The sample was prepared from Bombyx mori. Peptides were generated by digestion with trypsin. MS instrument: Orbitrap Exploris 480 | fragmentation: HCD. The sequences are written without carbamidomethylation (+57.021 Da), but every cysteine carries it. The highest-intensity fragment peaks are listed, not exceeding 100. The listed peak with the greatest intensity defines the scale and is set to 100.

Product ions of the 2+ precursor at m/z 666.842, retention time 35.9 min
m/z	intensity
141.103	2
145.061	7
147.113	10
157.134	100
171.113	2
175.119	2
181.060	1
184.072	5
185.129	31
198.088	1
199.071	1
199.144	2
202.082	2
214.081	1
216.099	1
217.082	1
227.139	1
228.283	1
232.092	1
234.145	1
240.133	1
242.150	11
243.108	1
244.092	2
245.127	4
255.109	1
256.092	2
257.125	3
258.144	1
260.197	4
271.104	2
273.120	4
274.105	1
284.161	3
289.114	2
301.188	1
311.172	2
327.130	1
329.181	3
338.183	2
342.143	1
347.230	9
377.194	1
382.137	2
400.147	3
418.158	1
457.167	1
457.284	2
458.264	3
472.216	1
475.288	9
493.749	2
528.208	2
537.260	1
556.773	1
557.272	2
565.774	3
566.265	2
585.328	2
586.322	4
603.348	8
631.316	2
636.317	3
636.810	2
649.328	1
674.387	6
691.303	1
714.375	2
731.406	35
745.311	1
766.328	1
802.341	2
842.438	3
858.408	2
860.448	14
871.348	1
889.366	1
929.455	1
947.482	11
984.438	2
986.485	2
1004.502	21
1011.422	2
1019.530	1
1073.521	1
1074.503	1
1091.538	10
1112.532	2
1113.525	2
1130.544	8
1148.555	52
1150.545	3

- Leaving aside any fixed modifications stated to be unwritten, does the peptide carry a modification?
  Modifications to report: none.

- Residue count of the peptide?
  Number of residues: 14.

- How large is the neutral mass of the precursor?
  1331.669 Da, obtained as 2 × (m/z − 1.00728).

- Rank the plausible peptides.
  AIGSGSEGAQQSLK
Confidence: 0.99
Other candidates: nothing close

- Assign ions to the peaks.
    145.061 int. GS
  147.113 y1
  157.134 a2
  171.113 int. IG
  184.072 int. GSG-H2O
  185.129 b2
  198.088 int. QS-H2O
  199.071 int. SE-H2O
  202.082 int. GSG
  214.081 int. SGS-H2O
  216.099 int. QS
  217.082 int. SE
  232.092 int. SGS
  240.133 int. IGS-H2O
  242.150 b3
  256.092 int. GSE-H2O
  257.125 int. QQ
  258.144 int. IGS
  260.197 y2
  274.105 int. GSE
  289.114 int. GSGS
  301.188 a4
  311.172 b4-H2O
  329.181 b4
  347.230 y3
  458.264 y4-NH3
  475.288 y4
  493.749 y10-H2O^2
  537.260 y11-H2O^2
  565.774 y12-H2O^2
  566.265 y12-NH3^2
  586.322 y5-NH3
  603.348 y5
  674.387 y6
  714.375 y7-NH3
  731.406 y7
  842.438 y8-H2O
  860.448 y8
  947.482 y9
  986.485 y10-H2O
  1004.502 y10
  1073.521 y11-H2O
  1074.503 y11-NH3
  1091.538 y11
  1130.544 y12-H2O
  1148.555 y12